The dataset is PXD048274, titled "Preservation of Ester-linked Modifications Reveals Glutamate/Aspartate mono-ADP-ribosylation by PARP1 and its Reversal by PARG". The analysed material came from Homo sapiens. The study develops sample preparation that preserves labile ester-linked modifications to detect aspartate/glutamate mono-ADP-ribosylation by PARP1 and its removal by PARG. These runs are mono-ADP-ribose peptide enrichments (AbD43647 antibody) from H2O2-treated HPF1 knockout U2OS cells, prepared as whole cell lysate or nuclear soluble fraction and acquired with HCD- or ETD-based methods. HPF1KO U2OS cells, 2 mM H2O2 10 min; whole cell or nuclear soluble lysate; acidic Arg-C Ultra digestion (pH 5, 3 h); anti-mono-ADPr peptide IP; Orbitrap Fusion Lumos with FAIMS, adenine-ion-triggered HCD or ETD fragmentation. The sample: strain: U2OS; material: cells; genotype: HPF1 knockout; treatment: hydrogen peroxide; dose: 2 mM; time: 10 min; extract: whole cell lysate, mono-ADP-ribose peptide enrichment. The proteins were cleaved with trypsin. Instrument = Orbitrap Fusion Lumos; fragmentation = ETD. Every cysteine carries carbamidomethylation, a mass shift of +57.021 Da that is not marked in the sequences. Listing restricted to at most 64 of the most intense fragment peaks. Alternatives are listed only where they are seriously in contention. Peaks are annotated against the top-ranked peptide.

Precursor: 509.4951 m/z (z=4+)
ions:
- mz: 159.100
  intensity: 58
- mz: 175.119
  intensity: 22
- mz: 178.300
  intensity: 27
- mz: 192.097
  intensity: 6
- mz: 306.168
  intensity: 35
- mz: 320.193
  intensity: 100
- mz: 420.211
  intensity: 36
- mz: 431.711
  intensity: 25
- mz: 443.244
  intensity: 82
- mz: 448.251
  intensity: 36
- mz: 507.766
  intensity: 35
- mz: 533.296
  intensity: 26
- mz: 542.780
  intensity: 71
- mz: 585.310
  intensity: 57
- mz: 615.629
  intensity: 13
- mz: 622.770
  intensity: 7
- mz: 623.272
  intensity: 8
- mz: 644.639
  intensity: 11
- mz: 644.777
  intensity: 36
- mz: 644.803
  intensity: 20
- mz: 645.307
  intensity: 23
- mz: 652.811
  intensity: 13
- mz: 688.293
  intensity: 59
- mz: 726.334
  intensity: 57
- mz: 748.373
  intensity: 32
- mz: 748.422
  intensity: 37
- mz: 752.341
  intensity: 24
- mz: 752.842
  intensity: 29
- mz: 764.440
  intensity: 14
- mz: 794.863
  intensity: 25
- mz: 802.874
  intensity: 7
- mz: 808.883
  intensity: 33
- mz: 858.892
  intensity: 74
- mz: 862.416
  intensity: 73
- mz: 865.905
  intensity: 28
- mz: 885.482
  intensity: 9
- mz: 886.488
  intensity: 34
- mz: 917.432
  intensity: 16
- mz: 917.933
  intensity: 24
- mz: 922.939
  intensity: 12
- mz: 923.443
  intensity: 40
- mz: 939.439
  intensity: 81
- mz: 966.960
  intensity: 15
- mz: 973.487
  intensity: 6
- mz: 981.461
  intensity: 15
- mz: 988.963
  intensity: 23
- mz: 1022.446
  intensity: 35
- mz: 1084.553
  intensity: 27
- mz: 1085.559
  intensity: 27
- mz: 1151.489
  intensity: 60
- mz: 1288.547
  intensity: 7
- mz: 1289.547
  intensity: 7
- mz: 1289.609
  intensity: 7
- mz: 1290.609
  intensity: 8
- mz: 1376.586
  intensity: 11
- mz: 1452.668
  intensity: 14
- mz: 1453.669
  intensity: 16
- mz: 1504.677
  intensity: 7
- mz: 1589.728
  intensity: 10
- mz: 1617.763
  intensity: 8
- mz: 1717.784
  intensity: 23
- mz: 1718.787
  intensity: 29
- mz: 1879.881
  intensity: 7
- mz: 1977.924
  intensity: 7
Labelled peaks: 175.119: y1 +R, 764.440: y6, 159.100: z1 +R, 306.168: z2 +F, 420.211: z3 +N, 533.296: z4 +I, 748.422: z6 +SK, 885.482: z7 +H, 443.244: z7++, 507.766: z8++ +E, 644.803: z10++ +NC, 726.334: z11++ +Y, 794.863: z12++ +H, 858.892: z13++ +Q, 922.939: z14++ +K, 615.629: z14+++, 644.639: z15+++ +S, 192.097: c2 +SS, 320.193: c3 +K, 448.251: c4 +Q, 585.310: c5 +H, 748.373: c6 +Y, 862.416: c7 +N, 431.711: c7++, 1022.446: c8 +C, 1151.489: c9 +E, 1288.547: c10 +H, 644.777: c10++, 688.293: c11++ +S, 752.341: c12++ +K, 808.883: c13++ +I, 865.905: c14++ +N, 939.439: c15++ +F, 886.488: z7+H, 1289.609: z10+H, 1452.668: z11+H, 1589.728: z12+H, 1717.784: z13+H, 645.307: z10++ isotope, 752.842: c12++ isotope, 1289.547: c10 isotope, 1290.609: z10+H isotope, 1453.669: z11+H isotope, 1718.787: z13+H isotope
Potential peptides:
1) SSKQHYNCEHSKINFR [confident]
PTMs: only the fixed ones; Chemical formula: C86H131N29O27S; Explained intensity: 80%; Bond coverage: 15 of 15; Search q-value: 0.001; Measured neutral mass: 2033.951 Da